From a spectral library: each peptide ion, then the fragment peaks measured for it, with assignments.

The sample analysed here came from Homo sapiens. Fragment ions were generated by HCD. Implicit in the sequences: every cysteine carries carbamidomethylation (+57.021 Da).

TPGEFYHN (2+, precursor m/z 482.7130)
(110.072 96%) = imm(H)
(110.079 5%)
(111.066 8%)
(120.082 6%) = imm(F)
(127.087 10%) = int(PG-CO)
(129.103 11%)
(130.087 3%)
(133.061 17%) = y1
(136.076 4%) = imm(Y)
(153.103 18%)
(155.082 29%) = int(PG)
(156.077 8%)
(171.114 74%) = a2
(173.498 3%)
(181.062 4%)
(181.097 6%) = b2-H2O
(187.072 4%) = int(GE)
(195.116 4%)
(199.108 26%) = b2
(208.512 4%)
(230.150 4%)
(238.118 17%) = b3-H2O
(252.110 17%) = y2-H2O
(253.094 20%) = y2-NH3
(270.120 98%) = y2
(273.132 5%)
(284.125 30%) = int(PGE)
(301.128 33%) = int(YH)
(334.140 8%) = int(GEF)
(352.163 25%)
(366.162 30%)
(375.168 44%)
(385.172 7%) = b4
(402.689 5%)
(407.817 6%)
(423.179 5%) = y7-H2O 2+
(423.678 34%) = y7-NH3 2+
(425.692 6%)
(425.832 5%)
(431.194 18%) = int(PGEF)
(432.189 96%) = y7 2+
(444.236 10%)
(444.298 10%)
(448.201 20%) = int(FYH)
(559.235 7%)
(566.262 9%)
(580.256 22%) = y4
(588.244 5%)
(594.260 21%) = int(PGEFY)
(606.270 20%)
(634.266 34%)
(652.272 18%)
(677.295 18%) = b6-H2O
(691.284 7%) = y5-H2O
(691.740 5%)
(692.274 6%) = y5-NH3
(703.325 7%)
(709.297 10%) = y5
(731.310 17%)
(748.310 8%) = y6-H2O
(749.297 20%) = y6-NH3
(766.316 100%) = y6
(780.789 5%)
(863.364 9%) = y7
ID confidence: 0.99

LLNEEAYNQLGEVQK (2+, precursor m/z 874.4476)
(143.142 10%)
(147.113 12%) = y1
(159.875 13%)
(161.317 11%)
(174.463 12%)
(199.182 21%) = a2
(207.025 18%)
(244.093 19%) = int(NE)
(258.147 26%) = y2-NH3
(265.375 15%)
(279.045 20%)
(294.952 68%)
(341.217 23%) = b3
(373.134 19%) = int(NEE)
(374.239 65%) = y3
(503.280 21%) = y4
(560.303 100%) = y5
(599.302 21%) = b5
(600.095 19%)
(673.388 70%) = y6
(690.188 22%)
(915.495 90%) = y8
(1047.828 23%)
(1078.555 90%) = y9
(1149.591 85%) = y10
ID confidence: 0.99

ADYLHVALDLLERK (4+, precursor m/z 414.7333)
(141.066 35%)
(147.113 9%) = y1
(157.133 5%)
(159.076 18%) = a2
(175.119 6%)
(183.112 6%)
(187.071 14%) = b2
(199.180 7%)
(201.123 78%) = int(LD-CO)
(209.139 18%) = int(HV-CO)
(229.118 25%) = int(LD)
(234.123 6%)
(237.134 21%) = int(HV)
(249.159 12%)
(251.102 49%) = int(DY-CO)
(251.149 19%) = int(LH)
(260.196 6%)
(273.173 14%) = y4 2+
(279.097 14%) = int(DY)
(303.213 16%) = y2
(304.161 20%)
(308.171 6%) = int(HVA)
(329.715 28%) = y5 2+
(342.202 16%) = int(LDL)
(350.217 11%) = int(LHV)
(373.280 7%)
(387.229 9%) = y6 2+
(398.571 15%) = y10 3+
(398.905 16%) = y10 3+ isotope
(417.245 22%)
(421.255 9%) = int(LHVA)
(432.256 80%) = y3
(436.265 8%) = y11 3+
(443.772 7%) = y7 2+
(479.289 12%) = y8 2+
(488.307 20%)
(490.621 8%) = y12 3+
(490.953 9%) = y12 3+ isotope
(513.281 7%) = int(YLHV)
(528.824 16%) = y9 2+
(528.961 13%) = y13 3+
(529.238 18%) = int(DYLH)
(529.310 15%)
(529.628 6%)
(530.327 13%)
(536.282 22%)
(545.339 100%) = y4
(584.319 12%)
(597.353 38%) = y10 2+
(601.391 71%)
(603.328 8%)
(628.306 20%)
(645.356 8%)
(649.367 17%)
(653.894 13%) = y11 2+
(658.423 36%) = y5
(699.344 33%) = b6
(773.450 44%) = y6
(812.429 26%)
(829.475 8%)
(886.538 15%) = y7
(927.455 32%)
(957.571 39%) = y8
(1056.638 19%) = y9
ID confidence: 0.99